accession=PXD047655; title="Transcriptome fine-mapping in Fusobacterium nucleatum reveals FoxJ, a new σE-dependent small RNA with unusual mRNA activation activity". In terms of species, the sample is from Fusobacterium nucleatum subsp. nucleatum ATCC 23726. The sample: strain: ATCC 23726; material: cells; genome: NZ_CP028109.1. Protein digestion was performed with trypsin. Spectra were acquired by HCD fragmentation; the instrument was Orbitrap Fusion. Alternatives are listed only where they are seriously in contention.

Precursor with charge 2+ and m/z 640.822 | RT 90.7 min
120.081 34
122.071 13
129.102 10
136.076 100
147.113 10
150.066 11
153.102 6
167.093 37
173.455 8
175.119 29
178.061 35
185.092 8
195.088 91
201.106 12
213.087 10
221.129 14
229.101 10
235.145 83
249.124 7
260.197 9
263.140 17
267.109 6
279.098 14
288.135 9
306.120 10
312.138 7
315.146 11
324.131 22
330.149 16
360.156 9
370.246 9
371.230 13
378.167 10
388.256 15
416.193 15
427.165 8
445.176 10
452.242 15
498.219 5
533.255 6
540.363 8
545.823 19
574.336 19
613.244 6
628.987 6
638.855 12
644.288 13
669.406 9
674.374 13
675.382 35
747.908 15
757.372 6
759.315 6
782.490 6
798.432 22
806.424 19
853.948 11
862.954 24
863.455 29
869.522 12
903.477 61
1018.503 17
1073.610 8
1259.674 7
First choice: VYDPMTWQLK 99%
Modified residues: none | Formula: C60H89N13O16S | Calculated mass: 1279.6271 Da | Intensity explained: 45% | Backbone bonds with an ion: 8 of 9 | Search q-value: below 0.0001 | From protein: TonB-dependent receptor plug domain protein (HMPREF0397_0113, D5RA78) | Location: 392-401 | Residues the ladder does not order: V1-Y2
Peak identities:
147.113	y1
260.197	y2
388.256	y3
574.336	y4
675.382	y5
806.424	y6
903.477	y7
452.242	y7++
1018.503	y8
263.140	b2
378.167	b3
129.102	y1-H2O
370.246	y3-H2O
371.230	y3-NH3
360.156	b3-H2O
235.145	a2
312.138	int. PMT-H2O
330.149	int. PMT
416.193	int. TWQ
445.176	int. DPMT
644.288	int. PMTWQ
757.372	int. PMTWQL
136.076	Imm-Y